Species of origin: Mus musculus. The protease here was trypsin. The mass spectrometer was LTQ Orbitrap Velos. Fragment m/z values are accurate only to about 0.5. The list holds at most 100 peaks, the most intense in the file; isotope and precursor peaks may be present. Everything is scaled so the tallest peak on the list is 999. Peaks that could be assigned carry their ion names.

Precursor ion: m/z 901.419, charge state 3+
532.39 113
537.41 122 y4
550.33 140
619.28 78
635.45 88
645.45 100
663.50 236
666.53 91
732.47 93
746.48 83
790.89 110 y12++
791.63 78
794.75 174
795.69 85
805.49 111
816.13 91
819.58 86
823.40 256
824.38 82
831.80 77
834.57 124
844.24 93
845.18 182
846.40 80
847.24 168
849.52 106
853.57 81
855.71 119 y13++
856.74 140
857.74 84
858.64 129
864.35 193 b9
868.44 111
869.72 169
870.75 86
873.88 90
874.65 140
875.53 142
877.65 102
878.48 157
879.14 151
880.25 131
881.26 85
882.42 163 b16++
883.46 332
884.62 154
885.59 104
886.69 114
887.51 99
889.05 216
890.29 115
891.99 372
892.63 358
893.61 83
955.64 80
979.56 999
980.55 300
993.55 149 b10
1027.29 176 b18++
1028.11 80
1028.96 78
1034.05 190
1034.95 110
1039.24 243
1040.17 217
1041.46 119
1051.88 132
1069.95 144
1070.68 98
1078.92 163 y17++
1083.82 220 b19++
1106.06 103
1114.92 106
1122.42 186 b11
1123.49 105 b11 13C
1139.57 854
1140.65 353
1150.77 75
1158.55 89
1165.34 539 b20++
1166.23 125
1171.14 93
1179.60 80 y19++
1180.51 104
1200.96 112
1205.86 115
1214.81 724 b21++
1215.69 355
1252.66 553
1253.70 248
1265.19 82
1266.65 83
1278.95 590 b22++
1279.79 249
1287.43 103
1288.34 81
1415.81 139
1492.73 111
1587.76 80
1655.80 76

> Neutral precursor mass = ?
A neutral mass of 2701.235 Da follows from (m/z − 1.00728) × 3.

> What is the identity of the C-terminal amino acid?
Lysine (K).

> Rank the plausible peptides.
[Acetyl]-ASGSMATSEEERSLREC[Carbamidomethyl]ELYVQK
Estimated probability: 0.98

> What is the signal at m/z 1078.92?
At m/z 1078.92: y17++, corresponding to the last 17 residues (TSEEERSLRECELYVQK), charge 2+.

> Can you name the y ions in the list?
y4, y12, y13, y17 and y19.